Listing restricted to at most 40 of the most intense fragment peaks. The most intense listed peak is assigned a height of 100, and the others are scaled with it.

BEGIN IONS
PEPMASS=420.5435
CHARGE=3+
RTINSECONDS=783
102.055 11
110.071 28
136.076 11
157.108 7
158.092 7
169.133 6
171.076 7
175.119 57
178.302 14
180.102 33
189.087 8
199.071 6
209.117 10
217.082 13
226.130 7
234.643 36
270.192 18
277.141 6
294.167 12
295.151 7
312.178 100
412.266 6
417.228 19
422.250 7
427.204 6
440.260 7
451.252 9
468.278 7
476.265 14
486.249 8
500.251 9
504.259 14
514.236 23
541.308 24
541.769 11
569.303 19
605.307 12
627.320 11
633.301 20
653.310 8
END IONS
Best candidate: RLM(ox)SELSDHR
Match probability: 99%
PTMs: oxidation on M3
Calculated monoisotopic mass: 1258.6088 Da
Precursor mass error: -0.1 ppm
Intensity explained: 68%
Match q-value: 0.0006
Protein: Tyrosinase copper-binding domain-containing protein (O3P69_015327, A0AAW0T520)
Position in protein: 71-80
Organism: Scylla paramamosain
Observed mass: 1258.609 Da
Peak assignments: y1+ +R at 175.119, y2+ +H at 312.178, y3+ +D at 427.204, y4+ +S at 514.236, y5+ +L at 627.320, b2+ +RL at 270.192, b3+ +M(ox) at 417.228, b3++ at 209.117, b4+ +S at 504.259, b5+ +E at 633.301, y1-H2O+ at 157.108, y1-NH3+ at 158.092, y2-H2O+ at 294.167, y2-NH3+ at 295.151, b4-CH4SO+ at 440.260, b4-H2O+ at 486.249, b5-CH4SO+ at 569.303, a4+ at 476.265, a5+ at 605.307, int(SE-CO) at 189.087, int(SE-H2O) at 199.071, int(SE) at 217.082, imm(E) at 102.055, imm(H) at 110.071

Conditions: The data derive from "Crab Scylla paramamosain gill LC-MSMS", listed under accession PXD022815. Material from Scylla paramamosain was analysed. For digestion, trypsin was used. Fragmentation: HCD; instrument: Orbitrap Fusion Lumos.